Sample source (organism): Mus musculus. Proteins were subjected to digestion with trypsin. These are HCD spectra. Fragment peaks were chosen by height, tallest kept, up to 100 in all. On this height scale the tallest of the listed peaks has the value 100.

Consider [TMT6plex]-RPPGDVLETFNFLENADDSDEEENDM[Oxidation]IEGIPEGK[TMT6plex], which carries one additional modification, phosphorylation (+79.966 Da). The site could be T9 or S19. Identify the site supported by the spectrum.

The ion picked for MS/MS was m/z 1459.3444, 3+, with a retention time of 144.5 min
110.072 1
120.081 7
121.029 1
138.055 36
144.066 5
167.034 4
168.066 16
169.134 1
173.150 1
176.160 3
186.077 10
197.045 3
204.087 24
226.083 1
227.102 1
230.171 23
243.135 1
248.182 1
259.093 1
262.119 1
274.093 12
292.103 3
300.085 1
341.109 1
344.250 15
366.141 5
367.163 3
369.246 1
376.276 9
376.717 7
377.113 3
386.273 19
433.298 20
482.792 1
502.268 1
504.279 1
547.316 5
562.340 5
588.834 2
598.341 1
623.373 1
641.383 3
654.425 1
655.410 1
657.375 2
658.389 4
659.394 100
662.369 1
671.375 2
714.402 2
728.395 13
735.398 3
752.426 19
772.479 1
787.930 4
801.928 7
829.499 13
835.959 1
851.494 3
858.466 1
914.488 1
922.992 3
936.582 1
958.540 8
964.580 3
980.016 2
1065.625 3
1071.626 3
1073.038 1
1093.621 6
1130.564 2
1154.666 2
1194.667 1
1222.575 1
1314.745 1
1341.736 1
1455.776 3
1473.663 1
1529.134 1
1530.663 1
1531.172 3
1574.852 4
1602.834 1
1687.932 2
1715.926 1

The site is S19, that is, [TMT6plex]-RPPGDVLETFNFLENADDS[Phospho]DEEENDM[Oxidation]IEGIPEGK[TMT6plex]. b11++ at 728.395, b12++ at 801.928 and b11 at 1455.776 can be matched with the modification on S19, but not with it on T9.

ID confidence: almost certain, 99%
What each peak is: 376.276 is y1 +K[TMT6plex]; 433.298 is y2 +G; 562.340 is y3 +E; 659.394 is y4 +P; 772.479 is y5 +I; 829.499 is y6 +G; 958.540 is y7 +E; 1071.626 is y8 +I; 386.273 is b1 +[TMT6plex]-R; 752.426 is b5; 376.717 is b5++; 851.494 is b6 +V; 964.580 is b7 +L; 482.792 is b7++; 1093.621 is b8 +E; 547.316 is b8++; 1194.667 is b9 +T; 1341.736 is b10 +F; 671.375 is b10++; 1455.776 is b11 +N; 728.395 is b11++; 1602.834 is b12 +F; 801.928 is b12++; 1715.926 is b13 +L; 858.466 is b13++; 922.992 is b14++ +E; 980.016 is b15++ +N; 1073.038 is b17++ +AD; 1130.564 is b18++ +D; 641.383 is y4-H2O; 1154.666 is y9-CH4SO; 735.398 is b5-NH3; 588.834 is b9-H2O++; 662.369 is b10-H2O++; 914.488 is b14-NH3++; 1222.575 is b20-H3PO4++; 936.582 is a7; 1065.625 is a8; 1574.852 is a12; 1687.932 is a13; 227.102 is int. PE; 243.135 is int. LE; 259.093 is int. EE; 262.119 is int. FN; 367.163 is int. PPGD; 377.113 is int. NDM[Oxidation]; 120.081 is immonium F; 230.171 is tag ion